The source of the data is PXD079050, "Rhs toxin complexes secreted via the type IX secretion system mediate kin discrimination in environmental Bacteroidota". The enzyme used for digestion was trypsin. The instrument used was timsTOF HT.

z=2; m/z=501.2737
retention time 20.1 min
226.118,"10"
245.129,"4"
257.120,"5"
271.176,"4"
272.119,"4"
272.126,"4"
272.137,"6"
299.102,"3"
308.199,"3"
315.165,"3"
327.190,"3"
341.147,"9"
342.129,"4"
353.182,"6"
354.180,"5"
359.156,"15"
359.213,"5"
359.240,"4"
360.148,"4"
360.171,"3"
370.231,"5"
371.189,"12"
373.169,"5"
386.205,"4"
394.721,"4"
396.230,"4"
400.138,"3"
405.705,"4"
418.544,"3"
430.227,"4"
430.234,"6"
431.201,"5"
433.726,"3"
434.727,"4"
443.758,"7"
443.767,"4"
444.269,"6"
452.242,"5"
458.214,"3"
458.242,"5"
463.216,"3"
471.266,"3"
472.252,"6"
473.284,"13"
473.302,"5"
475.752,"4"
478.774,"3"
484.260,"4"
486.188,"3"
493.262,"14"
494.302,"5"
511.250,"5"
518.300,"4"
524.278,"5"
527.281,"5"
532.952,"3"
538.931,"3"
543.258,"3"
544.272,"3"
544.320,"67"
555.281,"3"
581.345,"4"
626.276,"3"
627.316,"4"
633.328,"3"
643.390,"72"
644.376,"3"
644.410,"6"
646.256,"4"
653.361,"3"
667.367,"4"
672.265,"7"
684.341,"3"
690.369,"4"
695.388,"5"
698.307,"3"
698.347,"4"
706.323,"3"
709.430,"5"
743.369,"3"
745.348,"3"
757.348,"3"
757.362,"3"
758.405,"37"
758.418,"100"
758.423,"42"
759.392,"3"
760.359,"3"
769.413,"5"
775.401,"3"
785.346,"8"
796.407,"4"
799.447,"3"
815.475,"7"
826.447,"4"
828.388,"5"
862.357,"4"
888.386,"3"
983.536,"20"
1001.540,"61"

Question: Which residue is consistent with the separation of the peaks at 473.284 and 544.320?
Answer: Peak-to-peak difference 71.036; matches alanine (A), residue mass 71.037.

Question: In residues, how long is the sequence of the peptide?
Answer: Its length is 9 residues.

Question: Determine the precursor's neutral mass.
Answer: That works out to 1000.533 Da: (m/z − 1.00728) × 2.

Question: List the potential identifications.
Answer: {"DKDVANAIR": "almost certain"}

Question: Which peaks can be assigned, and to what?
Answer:
mz,ion
758.418,y(7)
643.390,y(6)
544.320,y(5)
1001.540,parent
359.156,b(3)
473.284,y(4)
226.118,b(2)-H2O
341.147,b(3)-H2O
443.758,y(8)^2
511.250,b(5)-H2O
342.129,b(3)-NH3
271.176,y(2)-NH3
405.705,b(8)-NH3^2
359.240,y(3)
626.276,b(6)-NH3